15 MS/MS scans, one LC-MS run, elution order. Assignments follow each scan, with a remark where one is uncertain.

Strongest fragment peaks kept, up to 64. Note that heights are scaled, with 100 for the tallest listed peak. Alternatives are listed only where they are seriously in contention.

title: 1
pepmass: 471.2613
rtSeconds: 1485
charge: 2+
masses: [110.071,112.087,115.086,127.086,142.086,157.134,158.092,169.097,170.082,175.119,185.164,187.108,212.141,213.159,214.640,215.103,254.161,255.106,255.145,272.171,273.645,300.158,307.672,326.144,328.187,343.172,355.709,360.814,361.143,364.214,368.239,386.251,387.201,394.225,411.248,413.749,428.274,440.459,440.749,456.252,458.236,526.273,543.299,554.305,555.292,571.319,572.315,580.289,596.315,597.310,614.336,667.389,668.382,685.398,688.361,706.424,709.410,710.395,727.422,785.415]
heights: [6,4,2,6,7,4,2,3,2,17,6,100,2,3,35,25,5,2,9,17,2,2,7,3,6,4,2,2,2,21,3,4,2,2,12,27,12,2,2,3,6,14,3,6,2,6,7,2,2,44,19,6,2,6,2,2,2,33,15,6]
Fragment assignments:
175.119: y1 +R
272.171: y2 +P
428.274: y3 +R
543.299: y4 +D
614.336: y5 +A
307.672: y5(2+)
727.422: y6 +L
364.214: y6(2+)
413.749: y7(2+) +V
215.103: b2 +DV
328.187: b3 +L
158.092: y1-NH3
254.161: y2-H2O
255.145: y2-NH3
411.248: y3-NH3
526.273: y4-NH3
597.310: y5-NH3
709.410: y6-H2O
710.395: y6-NH3
187.108: a2
185.164: VL-CO internal
213.159: VL internal
300.158: LAD internal
343.172: ADR internal
112.087: immonium R-NH3
What it could be:
  DVLADRPR (confidence 0.99)

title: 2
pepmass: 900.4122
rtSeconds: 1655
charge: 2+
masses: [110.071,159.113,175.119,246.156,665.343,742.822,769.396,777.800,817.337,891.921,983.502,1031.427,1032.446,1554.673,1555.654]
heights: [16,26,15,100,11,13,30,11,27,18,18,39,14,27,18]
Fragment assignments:
175.119: y1 +R
246.156: y2 +A
769.396: y7
983.502: y9 +VD
817.337: b7
1031.427: b9 +VD
1554.673: b14
159.113: a2
110.071: immonium H
What it could be:
  SVEDRDDVDVTHADAR (confidence 0.90)

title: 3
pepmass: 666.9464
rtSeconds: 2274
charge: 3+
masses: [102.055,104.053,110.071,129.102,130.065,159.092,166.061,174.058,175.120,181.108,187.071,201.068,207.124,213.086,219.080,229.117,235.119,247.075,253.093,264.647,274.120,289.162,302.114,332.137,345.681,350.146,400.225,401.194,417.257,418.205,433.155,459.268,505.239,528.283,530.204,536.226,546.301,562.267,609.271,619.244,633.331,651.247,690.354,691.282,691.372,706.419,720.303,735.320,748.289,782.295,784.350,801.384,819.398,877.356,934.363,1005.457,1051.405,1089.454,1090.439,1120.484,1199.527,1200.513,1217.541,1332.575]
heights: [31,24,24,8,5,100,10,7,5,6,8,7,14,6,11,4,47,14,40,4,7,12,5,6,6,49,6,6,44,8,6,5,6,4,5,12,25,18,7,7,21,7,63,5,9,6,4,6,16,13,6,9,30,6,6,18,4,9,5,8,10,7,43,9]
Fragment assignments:
417.257: y4
546.301: y5 +E
633.331: y6 +S
690.354: y7 +G
345.681: y7(2+)
819.398: y8 +E
1005.457: y10 +GE
1120.484: y11 +D
1217.541: y12 +P
609.271: y12(2+)
1332.575: y13 +D
735.320: y14(2+) +H
247.075: b2 +MD
433.155: b3 +W
530.204: b4 +P
782.295: b6 +HD
1051.405: b9 +PDG
129.102: y1-H2O
400.225: y4-NH3
528.283: y5-H2O
264.647: y5-H2O(2+)
801.384: y8-H2O
401.194: y8-H2O(2+)
1199.527: y12-H2O
1200.513: y12-NH3
219.080: a2
187.071: GE internal
207.124: PH-CO internal
213.086: DP internal
235.119: PH internal
253.093: HD internal
274.120: DW-CO internal
302.114: DW internal
350.146: PHD internal
536.226: DWPH internal
619.244: PHDPDG internal
102.055: immonium E
104.053: immonium M
110.071: immonium H
159.092: immonium W
What it could be:
  MDWPHDPDGEEGSEGGRK (confidence 0.99)

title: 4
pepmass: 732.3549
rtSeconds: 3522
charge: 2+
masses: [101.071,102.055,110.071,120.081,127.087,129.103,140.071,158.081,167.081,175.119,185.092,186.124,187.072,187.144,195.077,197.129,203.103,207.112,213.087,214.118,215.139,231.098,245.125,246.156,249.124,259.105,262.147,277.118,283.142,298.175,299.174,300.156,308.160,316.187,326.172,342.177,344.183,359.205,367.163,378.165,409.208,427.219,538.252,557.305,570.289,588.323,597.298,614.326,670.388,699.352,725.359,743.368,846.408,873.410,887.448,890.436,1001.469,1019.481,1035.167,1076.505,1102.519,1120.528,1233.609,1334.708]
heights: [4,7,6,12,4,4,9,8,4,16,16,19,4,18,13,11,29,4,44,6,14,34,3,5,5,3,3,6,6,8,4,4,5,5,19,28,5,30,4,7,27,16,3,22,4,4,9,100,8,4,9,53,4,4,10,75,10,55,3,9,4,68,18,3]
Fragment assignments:
175.119: y1 +R
359.205: y3 +PS
557.305: y5 +PT
614.326: y6 +G
743.368: y7 +E
890.436: y8 +F
1019.481: y9 +E
1120.528: y10 +T
1233.609: y11 +L
231.098: b2 +ET
344.183: b3 +L
245.125: y2-NH3
342.177: y3-NH3
597.298: y6-NH3
725.359: y7-H2O
873.410: y8-NH3
1001.469: y9-H2O
1102.519: y10-H2O
213.087: b2-H2O
326.172: b3-H2O
427.219: b4-H2O
102.055: a1
203.103: a2
316.187: a3
167.081: PS-H2O internal
185.092: PS internal
187.072: EG internal
187.144: TL-CO internal
197.129: TL-H2O internal
215.139: TL internal
249.124: EF-CO internal
277.118: EF internal
378.165: TEF internal
120.081: immonium F
What it could be:
  ETLTEFEGPTPSR (confidence 0.99)

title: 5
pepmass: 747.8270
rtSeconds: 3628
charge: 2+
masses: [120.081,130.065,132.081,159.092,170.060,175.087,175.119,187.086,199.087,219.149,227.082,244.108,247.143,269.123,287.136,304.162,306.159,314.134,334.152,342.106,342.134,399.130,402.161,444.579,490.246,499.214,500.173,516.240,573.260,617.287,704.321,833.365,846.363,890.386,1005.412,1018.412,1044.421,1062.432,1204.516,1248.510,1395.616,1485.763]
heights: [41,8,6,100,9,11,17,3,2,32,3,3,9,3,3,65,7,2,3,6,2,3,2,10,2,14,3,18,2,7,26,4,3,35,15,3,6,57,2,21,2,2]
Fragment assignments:
175.119: y1 +R
304.162: y2 +E
516.240: y4 +PD
617.287: y5 +T
704.321: y6 +S
833.365: y7 +E
890.386: y8 +G
1005.412: y9 +D
1062.432: y10 +G
1248.510: y11 +W
247.143: b2 +VF
490.246: b4 +WG
287.136: y2-NH3
402.161: y3-NH3
499.214: y4-NH3
1044.421: y10-H2O
219.149: a2
244.108: WG internal
306.159: FW-CO internal
314.134: TPD internal
334.152: FW internal
120.081: immonium F
159.092: immonium W
What it could be:
  VFWGDGESTPDER (confidence 0.99)

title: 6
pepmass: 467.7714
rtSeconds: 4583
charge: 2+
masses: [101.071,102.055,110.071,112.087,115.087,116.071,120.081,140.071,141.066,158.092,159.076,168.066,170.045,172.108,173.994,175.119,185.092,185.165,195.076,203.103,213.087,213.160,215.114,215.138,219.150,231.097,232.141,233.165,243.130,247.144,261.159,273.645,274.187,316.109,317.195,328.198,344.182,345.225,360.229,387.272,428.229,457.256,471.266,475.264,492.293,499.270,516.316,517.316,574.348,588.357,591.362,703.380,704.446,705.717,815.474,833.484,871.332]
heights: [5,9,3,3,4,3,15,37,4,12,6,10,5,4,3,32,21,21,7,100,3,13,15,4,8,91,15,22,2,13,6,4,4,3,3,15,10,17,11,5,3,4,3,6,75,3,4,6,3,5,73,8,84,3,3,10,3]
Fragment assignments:
175.119: y1 +R
232.141: y2 +G
345.225: y3 +I
492.293: y4 +F
591.362: y5 +V
704.446: y6 +L
833.484: y7 +E
231.097: b2 +TE
344.182: b3 +L
158.092: y1-NH3
215.114: y2-NH3
328.198: y3-NH3
475.264: y4-NH3
815.474: y7-H2O
213.087: b2-H2O
203.103: a2
185.165: LV-CO internal
213.160: LV internal
219.150: VF-CO internal
233.165: FI-CO internal
247.144: VF internal
261.159: FI internal
360.229: LVF internal
102.055: immonium E
112.087: immonium R-NH3
120.081: immonium F
What it could be:
  TELVFIGR (confidence 0.99)

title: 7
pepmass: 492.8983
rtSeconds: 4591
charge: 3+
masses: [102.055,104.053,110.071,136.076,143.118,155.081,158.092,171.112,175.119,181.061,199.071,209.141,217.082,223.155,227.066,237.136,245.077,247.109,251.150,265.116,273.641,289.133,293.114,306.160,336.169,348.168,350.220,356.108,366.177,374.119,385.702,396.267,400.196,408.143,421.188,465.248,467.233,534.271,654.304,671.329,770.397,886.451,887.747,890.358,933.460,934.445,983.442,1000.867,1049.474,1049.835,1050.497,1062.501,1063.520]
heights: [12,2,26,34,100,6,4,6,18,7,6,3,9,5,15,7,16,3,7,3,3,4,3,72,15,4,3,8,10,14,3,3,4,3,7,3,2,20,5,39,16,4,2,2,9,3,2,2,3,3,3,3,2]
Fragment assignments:
175.119: y1 +R
306.160: y2 +M
421.188: y3 +D
534.271: y4 +L
671.329: y5 +H
336.169: y5(2+)
770.397: y6 +V
385.702: y6(2+)
933.460: y7 +Y
467.233: y7(2+)
1062.501: y8 +E
171.112: b2 +GI
158.092: y1-NH3
289.133: y2-NH3
654.304: y5-NH3
143.118: a2
209.141: VH-CO internal
217.082: ED-CO internal
223.155: HL-CO internal
227.066: ED-H2O internal
237.136: VH internal
245.077: ED internal
251.150: HL internal
265.116: EY-CO internal
293.114: EY internal
350.220: VHL internal
356.108: EDE-H2O internal
366.177: HLD internal
374.119: EDE internal
400.196: YVH internal
408.143: DEY internal
465.248: VHLD internal
102.055: immonium E
104.053: immonium M
110.071: immonium H
136.076: immonium Y
What it could be:
  GIEDEYVHLDMR (confidence 0.99)

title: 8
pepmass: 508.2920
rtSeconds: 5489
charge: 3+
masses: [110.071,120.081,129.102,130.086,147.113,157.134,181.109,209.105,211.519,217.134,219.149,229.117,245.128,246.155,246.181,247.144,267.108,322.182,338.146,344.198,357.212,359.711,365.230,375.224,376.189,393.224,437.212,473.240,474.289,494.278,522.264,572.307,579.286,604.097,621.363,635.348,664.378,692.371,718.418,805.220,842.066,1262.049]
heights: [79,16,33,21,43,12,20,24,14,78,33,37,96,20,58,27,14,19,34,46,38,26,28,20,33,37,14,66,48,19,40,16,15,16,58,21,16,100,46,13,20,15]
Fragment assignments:
147.113: y1 +K
246.181: y2 +V
375.224: y3 +E
474.289: y4 +V
621.363: y5 +F
718.418: y6 +P
359.711: y6(2+)
393.224: b4
522.264: b5 +E
635.348: b6 +L
692.371: b7 +G
129.102: y1-H2O
130.086: y1-NH3
357.212: y3-H2O
157.134: a2
365.230: a4
664.378: a7
181.109: AH-CO internal
209.105: AH internal
217.134: PF-CO internal
219.149: FV-CO internal
229.117: VE internal
245.128: PF internal
247.144: FV internal
267.108: HE internal
338.146: AHE internal
344.198: PFV internal
376.189: FVE internal
437.212: HELG internal
473.240: PFVE internal
572.307: PFVEV internal
110.071: immonium H
120.081: immonium F
What it could be:
  ALAHELGLPFVEVK (confidence 0.99)

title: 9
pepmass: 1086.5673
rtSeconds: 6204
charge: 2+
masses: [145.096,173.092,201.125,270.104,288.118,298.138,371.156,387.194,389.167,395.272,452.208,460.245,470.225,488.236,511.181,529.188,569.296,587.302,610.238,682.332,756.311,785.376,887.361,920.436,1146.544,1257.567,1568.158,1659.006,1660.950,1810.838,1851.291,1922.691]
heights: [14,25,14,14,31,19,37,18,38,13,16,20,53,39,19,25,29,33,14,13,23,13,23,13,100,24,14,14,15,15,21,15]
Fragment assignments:
1146.544: y11
173.092: b2 +TA
288.118: b3 +D
389.167: b4 +T
488.236: b5 +V
587.302: b6 +V
1257.567: y12-NH3
371.156: b4-H2O
470.225: b5-H2O
569.296: b6-H2O
145.096: a2
201.125: TV internal
529.188: PGSGDD internal
What it could be:
  TADTVVVLVQPGSGDDVQMLK (confidence 0.90)

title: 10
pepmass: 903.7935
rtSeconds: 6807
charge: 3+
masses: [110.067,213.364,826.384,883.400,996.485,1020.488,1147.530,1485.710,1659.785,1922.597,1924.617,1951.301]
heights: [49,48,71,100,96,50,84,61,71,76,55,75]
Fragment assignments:
826.384: b7
883.400: b8 +G
996.485: b9 +L
What it could be:
  M(ox)LEHDIAGLVVTPADDDGEVLGVVTK (confidence 0.60)

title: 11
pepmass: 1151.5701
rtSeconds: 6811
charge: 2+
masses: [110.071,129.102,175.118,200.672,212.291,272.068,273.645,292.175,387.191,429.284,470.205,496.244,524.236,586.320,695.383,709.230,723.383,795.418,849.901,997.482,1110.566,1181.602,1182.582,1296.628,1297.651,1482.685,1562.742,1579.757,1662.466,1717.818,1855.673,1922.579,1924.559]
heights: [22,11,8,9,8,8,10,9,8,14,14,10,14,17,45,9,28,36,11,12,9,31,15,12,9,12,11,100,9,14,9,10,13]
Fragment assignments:
175.118: y1 +R
795.418: y6
997.482: y8 +SD
1110.566: y9 +I
1181.602: y10 +A
1296.628: y11 +D
1579.757: y13 +PW
586.320: b6
723.383: b7 +H
1562.742: y13-NH3
849.901: y14-H2O(2+)
695.383: a7
387.191: TGVE internal
470.205: PWDA internal
110.071: immonium H
What it could be:
  KATGVEHPWDAISDLMFTQR (confidence 0.90)

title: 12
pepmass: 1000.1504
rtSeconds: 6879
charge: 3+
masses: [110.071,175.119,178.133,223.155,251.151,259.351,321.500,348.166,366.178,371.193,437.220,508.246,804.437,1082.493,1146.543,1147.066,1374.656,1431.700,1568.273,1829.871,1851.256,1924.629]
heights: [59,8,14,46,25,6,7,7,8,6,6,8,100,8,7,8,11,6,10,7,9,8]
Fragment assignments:
175.119: y1 +R
804.437: y7
1082.493: y19(2+)
1374.656: y25(2+)
251.151: b2 +HL
366.178: b3 +D
437.220: b4 +A
508.246: b5 +A
1146.543: b21(2+)
348.166: b3-H2O
223.155: a2
371.193: LDAA internal
110.071: immonium H
What it could be:
  HLDAALVDLESEATRIDDDDPQAGYLR (confidence 0.90)

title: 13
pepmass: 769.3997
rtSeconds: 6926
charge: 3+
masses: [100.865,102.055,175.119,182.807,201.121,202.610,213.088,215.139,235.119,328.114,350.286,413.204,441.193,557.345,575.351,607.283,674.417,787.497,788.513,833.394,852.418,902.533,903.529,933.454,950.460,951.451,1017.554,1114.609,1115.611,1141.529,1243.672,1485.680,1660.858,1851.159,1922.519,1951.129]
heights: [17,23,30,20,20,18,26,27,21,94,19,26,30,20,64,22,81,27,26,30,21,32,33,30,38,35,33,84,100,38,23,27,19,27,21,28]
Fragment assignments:
175.119: y1 +R
575.351: y5
674.417: y6 +V
787.497: y7 +I
902.533: y8 +D
1017.554: y9 +D
1114.609: y10 +P
1243.672: y11 +E
950.460: b9
557.345: y5-H2O
102.055: a1
215.139: a2
201.121: TV internal
213.088: PD internal
235.119: PH internal
328.114: PDD internal
607.283: PHGDTV internal
903.529: y8+i
1115.611: y10+i
What it could be:
  ELTPHGDTVIEPDDIVTVLSR (confidence 0.90)

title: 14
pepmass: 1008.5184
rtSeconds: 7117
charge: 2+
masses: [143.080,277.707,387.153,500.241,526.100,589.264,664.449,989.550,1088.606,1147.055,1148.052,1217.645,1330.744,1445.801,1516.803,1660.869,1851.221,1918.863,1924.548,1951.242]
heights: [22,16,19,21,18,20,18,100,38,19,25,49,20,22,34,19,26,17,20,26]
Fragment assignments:
989.550: y8
1088.606: y9 +V
1217.645: y10 +E
1330.744: y11 +I
1516.803: y13 +AD
143.080: b2 +AA
387.153: b4 +ED
500.241: b5 +L
589.264: PEYAQ internal
What it could be:
  AAEDLADIEVPEYAQIIR (confidence 0.90)

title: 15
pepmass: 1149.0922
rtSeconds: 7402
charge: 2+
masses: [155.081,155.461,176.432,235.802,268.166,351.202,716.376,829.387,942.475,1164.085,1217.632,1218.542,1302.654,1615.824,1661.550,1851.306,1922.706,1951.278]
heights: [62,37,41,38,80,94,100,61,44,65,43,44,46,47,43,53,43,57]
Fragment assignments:
716.376: y7
829.387: b7
942.475: b8 +L
268.166: PGL internal
What it could be:
  VDDELKELLGAPAETPGLTVTE (confidence 0.60)

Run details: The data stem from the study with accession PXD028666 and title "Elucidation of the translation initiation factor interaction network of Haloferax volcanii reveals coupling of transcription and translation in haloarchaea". The sample was taken from Haloferax volcanii. Nickel-chelating Sepharose affinity eluates dialyzed, trypsin digested, C18 desalted; nanoLC on 50 cm C18 column, Orbitrap Velos Pro, data-dependent CID or HCD MS/MS; Proteome Discoverer SEQUEST search. The digesting enzyme was trypsin. MS/MS on LTQ Orbitrap Velos, fragmentation by HCD.